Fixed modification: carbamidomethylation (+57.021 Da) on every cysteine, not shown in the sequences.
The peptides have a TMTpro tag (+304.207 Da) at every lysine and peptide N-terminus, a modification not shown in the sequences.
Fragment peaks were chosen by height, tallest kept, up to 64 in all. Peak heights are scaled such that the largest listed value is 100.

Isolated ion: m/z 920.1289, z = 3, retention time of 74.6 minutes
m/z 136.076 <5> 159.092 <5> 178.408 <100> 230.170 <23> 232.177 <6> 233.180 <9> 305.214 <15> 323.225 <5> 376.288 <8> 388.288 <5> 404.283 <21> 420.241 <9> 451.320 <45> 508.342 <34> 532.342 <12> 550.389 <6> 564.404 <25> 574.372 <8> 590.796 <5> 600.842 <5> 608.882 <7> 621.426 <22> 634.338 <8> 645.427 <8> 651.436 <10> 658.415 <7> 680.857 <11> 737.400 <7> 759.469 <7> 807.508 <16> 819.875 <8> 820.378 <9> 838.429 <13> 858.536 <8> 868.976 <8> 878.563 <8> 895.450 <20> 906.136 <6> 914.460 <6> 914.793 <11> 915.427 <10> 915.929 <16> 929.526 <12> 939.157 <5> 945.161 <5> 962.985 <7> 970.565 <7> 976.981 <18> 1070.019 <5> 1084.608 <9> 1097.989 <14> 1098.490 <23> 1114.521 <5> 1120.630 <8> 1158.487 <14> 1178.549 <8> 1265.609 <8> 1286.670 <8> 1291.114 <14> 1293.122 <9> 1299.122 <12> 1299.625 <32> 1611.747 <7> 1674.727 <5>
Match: VQLNVFDEQGEEDSYDLK + a sodium ion in place of a proton (+21.982 Da) (site open)
Confidence in the match: 0.90
Other possibilities: none found
Measured neutral mass: 2757.365 Da
Ions assigned:
m/z 136.076 <5>[imm(Y)] 159.092 <5>[n/a] 178.408 <100>[n/a] 230.170 <23>[n/a] 232.177 <6>[n/a] 233.180 <9>[n/a] 305.214 <15>[whole tag] 323.225 <5>[n/a] 376.288 <8>[a1] 388.288 <5>[n/a] 404.283 <21>[b1] 420.241 <9>[n/a] 451.320 <45>[y1] 508.342 <34>[n/a] 532.342 <12>[b2] 550.389 <6>[n/a] 564.404 <25>[y2] 574.372 <8>[n/a] 590.796 <5>[n/a] 600.842 <5>[n/a] 608.882 <7>[n/a] 621.426 <22>[n/a] 634.338 <8>[n/a] 645.427 <8>[b3] 651.436 <10>[n/a] 658.415 <7>[n/a] 680.857 <11>[n/a] 737.400 <7>[n/a] 759.469 <7>[b4] 807.508 <16>[n/a] 819.875 <8>[y11++] 820.378 <9>[y11++ M+1] 838.429 <13>[n/a] 858.536 <8>[b5] 868.976 <8>[n/a] 878.563 <8>[n/a] 895.450 <20>[n/a] 906.136 <6>[n/a] 914.460 <6>[prec-NH3+++] 914.793 <11>[prec-NH3+++ M+1] 915.427 <10>[n/a] 915.929 <16>[n/a] 929.526 <12>[y5] 939.157 <5>[n/a] 945.161 <5>[n/a] 962.985 <7>[n/a] 970.565 <7>[n/a] 976.981 <18>[n/a] 1070.019 <5>[n/a] 1084.608 <9>[n/a] 1097.989 <14>[n/a] 1098.490 <23>[n/a] 1114.521 <5>[n/a] 1120.630 <8>[b7] 1158.487 <14>[n/a] 1178.549 <8>[n/a] 1265.609 <8>[n/a] 1286.670 <8>[n/a] 1291.114 <14>[n/a] 1293.122 <9>[n/a] 1299.122 <12>[n/a] 1299.625 <32>[n/a] 1611.747 <7>[n/a] 1674.727 <5>[n/a]

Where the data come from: Source species: Homo sapiens. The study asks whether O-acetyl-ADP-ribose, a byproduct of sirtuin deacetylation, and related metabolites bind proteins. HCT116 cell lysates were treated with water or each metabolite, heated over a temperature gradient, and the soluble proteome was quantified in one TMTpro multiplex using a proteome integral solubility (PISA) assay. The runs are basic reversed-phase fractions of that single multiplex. Sample conditions: strain: HCT116; material: cell lysate; extract: soluble fraction after 48-58 °C heat gradient; multiplexed treatments: water control, O-acetyl-ADP-ribose, ADP-ribose, nicotinamide, NAD, AMP (1 mM each). Proteins were cut into peptides with trypsin. Note that the data were acquired on Orbitrap Fusion Lumos with HCD fragmentation.